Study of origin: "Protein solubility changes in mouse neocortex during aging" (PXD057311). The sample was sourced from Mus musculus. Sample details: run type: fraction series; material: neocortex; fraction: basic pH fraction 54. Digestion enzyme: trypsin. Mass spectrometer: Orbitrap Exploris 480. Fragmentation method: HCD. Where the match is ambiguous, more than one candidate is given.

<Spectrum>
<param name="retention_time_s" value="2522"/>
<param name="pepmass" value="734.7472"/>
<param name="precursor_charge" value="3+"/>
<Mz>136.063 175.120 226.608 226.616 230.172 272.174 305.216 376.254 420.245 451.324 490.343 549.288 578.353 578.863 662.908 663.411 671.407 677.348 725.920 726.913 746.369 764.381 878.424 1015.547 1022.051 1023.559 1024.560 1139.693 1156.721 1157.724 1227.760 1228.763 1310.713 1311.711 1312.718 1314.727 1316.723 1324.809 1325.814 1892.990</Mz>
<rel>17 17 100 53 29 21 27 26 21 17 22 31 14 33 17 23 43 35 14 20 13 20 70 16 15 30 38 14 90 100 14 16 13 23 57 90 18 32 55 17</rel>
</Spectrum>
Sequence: (tmtpro)-DEQSNPAPQVQK(tmtpro)PR
How sure: 99%
Lower-ranked matches: nothing close
Modifications: a TMTpro tag on the N-terminus and a TMTpro tag on K12 | Molecular formula: C82[13C]14H158N24[15N]4O30 | Calculated monoisotopic mass: 2201.2050 Da | Bond coverage: 9 of 13 | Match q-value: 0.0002 | Precursor neutral mass: 2201.220 Da
Fragment assignments: 175.120 y1; 272.174 y2; 1156.721 y7; 578.863 y7^2; 1227.760 y8; 1324.809 y9; 662.908 y9^2; 420.245 b1; 549.288 b2; 677.348 b3; 764.381 b4; 878.424 b5; 1139.693 y7-NH3; 746.369 b4-H2O; 305.216 intact tag; 663.411 y9^2 M+1; 1157.724 y7 M+1; 1228.763 y8 M+1